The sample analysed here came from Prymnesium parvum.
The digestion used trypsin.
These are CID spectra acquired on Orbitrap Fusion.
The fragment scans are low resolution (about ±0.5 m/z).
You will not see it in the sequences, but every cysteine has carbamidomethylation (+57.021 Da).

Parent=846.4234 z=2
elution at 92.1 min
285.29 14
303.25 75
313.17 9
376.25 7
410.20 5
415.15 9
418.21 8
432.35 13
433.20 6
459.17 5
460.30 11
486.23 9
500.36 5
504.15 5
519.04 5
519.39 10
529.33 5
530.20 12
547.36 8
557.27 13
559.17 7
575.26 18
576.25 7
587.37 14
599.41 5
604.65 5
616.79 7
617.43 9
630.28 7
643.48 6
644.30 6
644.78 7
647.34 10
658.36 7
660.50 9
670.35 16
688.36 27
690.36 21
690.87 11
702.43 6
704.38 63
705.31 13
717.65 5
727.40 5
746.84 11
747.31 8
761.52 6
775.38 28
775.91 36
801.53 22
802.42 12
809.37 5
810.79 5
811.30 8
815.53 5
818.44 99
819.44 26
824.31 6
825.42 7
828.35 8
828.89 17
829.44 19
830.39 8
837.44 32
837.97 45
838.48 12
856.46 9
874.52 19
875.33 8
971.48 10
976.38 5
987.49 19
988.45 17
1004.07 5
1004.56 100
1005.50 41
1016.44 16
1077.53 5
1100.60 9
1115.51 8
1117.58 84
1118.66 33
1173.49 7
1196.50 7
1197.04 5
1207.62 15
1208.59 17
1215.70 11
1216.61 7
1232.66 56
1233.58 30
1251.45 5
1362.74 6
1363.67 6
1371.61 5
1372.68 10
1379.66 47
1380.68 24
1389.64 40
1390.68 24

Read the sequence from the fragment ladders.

The 2+ precursor at m/z 846.4234 corresponds to a neutral mass of 1690.832 Da.

For the y series, read from the C-terminus and start from water plus a proton (19.018):
y2 303.25: +284.23 = tentatively F + H, or H + M(+15.99), or K/Q + R, order unknown
y3 418.21: +114.96 = D
y4 519.39: +101.18 = T
y5 647.34: +127.95 = K/Q
y6 704.38: +57.04 = G
y7 818.44: +114.06 = N
y8 1004.56: +186.12 = W
y9 1117.58: +113.02 = L/I
y10 1232.66: +115.08 = D
y11 1379.66: +147.00 = F
From: last y ion; to: whole peptide (MH+); difference: 312.18 = a mass that would fit R + R

Take a proton (1.007) as the start and read the b series from the N-terminus:
b ion 313.17: +312.16 = a mass that would fit R + R
b ion 460.30: +147.13 = F
b ion 575.26: +114.96 = D
b ion 688.36: +113.10 = L/I
b ion 874.52: +186.16 = W
b ion 1173.49: +298.97 = tentatively L/I + W, order unknown
b ion 1389.64: +216.15 = tentatively D + T, or E + S, order unknown
The gap from the last b ion to the whole peptide (MH+, less water) is 284.19, which corresponds to tentatively F + H, or H + M(+15.99), or K/Q + R, order unknown

That gives <312.16>FDLWNG(K/Q)TD<284.23>; these steps do not settle the rest. Read L as L or I.

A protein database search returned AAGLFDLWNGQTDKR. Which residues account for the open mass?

312.16: AAGL, 312.180 by calculation
284.23: KR, 284.196 by calculation
Its calculated mass is 1690.843 Da, and the precursor gives 1690.832.

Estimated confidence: 99%
Matched peaks:
1004.56 → y8
818.44 → y7
1117.58 → y9
303.25 → y2
704.38 → y6
1232.66 → y10
1379.66 → y11
1005.50 → y8 isotope
1389.64 → b13
1118.66 → y9 isotope
837.44 → parent-18^2+
1233.58 → y10 isotope
775.38 → y13^2+
688.36 → b7
819.44 → y7 isotope
1390.68 → b13 isotope
1380.68 → y11 isotope
690.36 → y11^2+
874.52 → b8
987.49 → y8-17
575.26 → b6
670.35 → b7-18
285.29 → a4 or y2-18
432.35 → a5
705.31 → y6 isotope
557.27 → b6-18
746.84 → y12^2+
460.30 → b5
971.48 → b9-17
1372.68 → b13-17
519.39 → y4
647.34 → y5
313.17 → b4
1100.60 → y9-17
856.46 → b8-18
418.21 → y3
547.36 → a6
875.33 → b8 isotope
630.28 → y5-17
576.25 → b6 isotope
1173.49 → b11
616.79 → y10^2+
1363.67 → y11-17 isotope
1362.74 → y11-17
1371.61 → b13-18